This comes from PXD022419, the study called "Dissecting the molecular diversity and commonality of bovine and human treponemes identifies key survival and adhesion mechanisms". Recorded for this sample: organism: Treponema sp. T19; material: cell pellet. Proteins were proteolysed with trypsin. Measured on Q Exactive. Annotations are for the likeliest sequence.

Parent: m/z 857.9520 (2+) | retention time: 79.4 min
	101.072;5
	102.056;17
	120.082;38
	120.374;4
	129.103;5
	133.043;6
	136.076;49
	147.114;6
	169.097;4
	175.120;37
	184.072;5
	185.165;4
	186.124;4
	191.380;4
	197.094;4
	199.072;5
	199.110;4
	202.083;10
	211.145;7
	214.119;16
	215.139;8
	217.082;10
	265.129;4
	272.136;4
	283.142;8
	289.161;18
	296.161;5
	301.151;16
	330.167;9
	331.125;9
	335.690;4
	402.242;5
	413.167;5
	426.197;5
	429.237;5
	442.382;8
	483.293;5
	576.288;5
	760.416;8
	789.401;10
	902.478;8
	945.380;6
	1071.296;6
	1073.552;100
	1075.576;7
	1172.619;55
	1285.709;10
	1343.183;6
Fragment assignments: {"imm(E)": 102.06, "imm(C(cam))": 133.04, "y1": 175.12, "int. NS-H2O": 184.07, "a2": 186.12, "b2-NH3": 197.09, "int. SE-H2O": 199.07, "int. NS": 202.08, "b2": 214.12, "int. SE": 217.08, "y2-NH3": 272.14, "b3-H2O": 283.14, "y2": 289.16, "b3": 301.15, "int. SEL": 330.17, "int. NSE": 331.13, "y3": 402.24, "b4-NH3": 413.17, "int. SELV": 429.24, "y6": 789.40, "y7": 902.48, "y9": 1073.55, "y10": 1172.62, "y11": 1285.71}
Possible peptides:
#1 VNSELVGNLC[Carbamidomethyl]NLINR, probability 99%
Modified residues: carbamidomethylation on C10
Calculated mass: 1713.8832 Da
Intensity explained: 65%
Backbone bonds with an ion: 10 of 14
Protein: Methionine--tRNA ligase (metG, A0AA87NRE7)
Location: 383-397
Order taken from the database: V1-N2, G7-N8, C10-L12